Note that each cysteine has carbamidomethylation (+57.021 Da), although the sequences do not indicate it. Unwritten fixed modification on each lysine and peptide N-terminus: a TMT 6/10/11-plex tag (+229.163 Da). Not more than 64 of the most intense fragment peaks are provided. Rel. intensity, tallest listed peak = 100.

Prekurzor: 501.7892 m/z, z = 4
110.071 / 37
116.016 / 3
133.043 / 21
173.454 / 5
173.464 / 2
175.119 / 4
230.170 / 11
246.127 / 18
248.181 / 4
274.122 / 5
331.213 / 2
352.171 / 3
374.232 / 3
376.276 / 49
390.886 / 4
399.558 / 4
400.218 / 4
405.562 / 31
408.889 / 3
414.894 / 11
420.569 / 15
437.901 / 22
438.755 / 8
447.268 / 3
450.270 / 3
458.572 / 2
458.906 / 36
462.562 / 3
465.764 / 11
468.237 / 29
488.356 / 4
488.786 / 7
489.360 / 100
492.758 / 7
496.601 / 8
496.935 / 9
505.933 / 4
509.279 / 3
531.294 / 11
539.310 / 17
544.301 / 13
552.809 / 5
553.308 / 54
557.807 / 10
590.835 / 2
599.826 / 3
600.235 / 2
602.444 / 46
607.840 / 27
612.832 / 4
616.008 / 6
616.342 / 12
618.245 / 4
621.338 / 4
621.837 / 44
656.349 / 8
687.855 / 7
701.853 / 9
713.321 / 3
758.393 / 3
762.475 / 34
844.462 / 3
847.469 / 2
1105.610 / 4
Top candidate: KCEQTHCIIK
Estimated probability: 99%
Alternatives: none found
Modifications: only the fixed ones | Elemental formula: C78[13C]12H153N20[15N]3O23S2 | Calculated monoisotopic mass: 2003.1265 Da | Precursor error: +0.6 ppm | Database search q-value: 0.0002 | Source protein: Mucin-2 (MUC2, Q02817) | Observed mass: 2003.128 Da | Residues the ladder does not order: K1-C2, Q4-T5
Fragment matches: 110.071 -> H immonium, 133.043 -> C(cam) immonium, 230.170 -> tag ion, 246.127 -> int CI-CO, 274.122 -> int CI, 374.232 -> b(2) 2+, 376.276 -> y(1), 414.894 -> b(6) 3+, 438.755 -> b(3) 2+, 450.270 -> y(5) 2+, 468.237 -> b(7) 3+, 489.360 -> y(2), 505.933 -> b(8) 3+, 544.301 -> b(5)-H2O 2+, 553.308 -> b(5) 2+, 602.444 -> y(3), 612.832 -> b(6)-H2O 2+, 621.837 -> b(6) 2+, 701.853 -> b(7) 2+, 758.393 -> b(8) 2+, 762.475 -> y(4), 1105.610 -> b(5)

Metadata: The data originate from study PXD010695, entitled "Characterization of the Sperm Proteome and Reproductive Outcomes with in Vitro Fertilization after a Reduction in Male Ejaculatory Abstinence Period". The sample was sourced from Homo sapiens. Recorded for this sample: material: sperm from semen; clinical group: normal. The proteins were cleaved with trypsin. Instrument used: Orbitrap Fusion. Fragmentation used: HCD.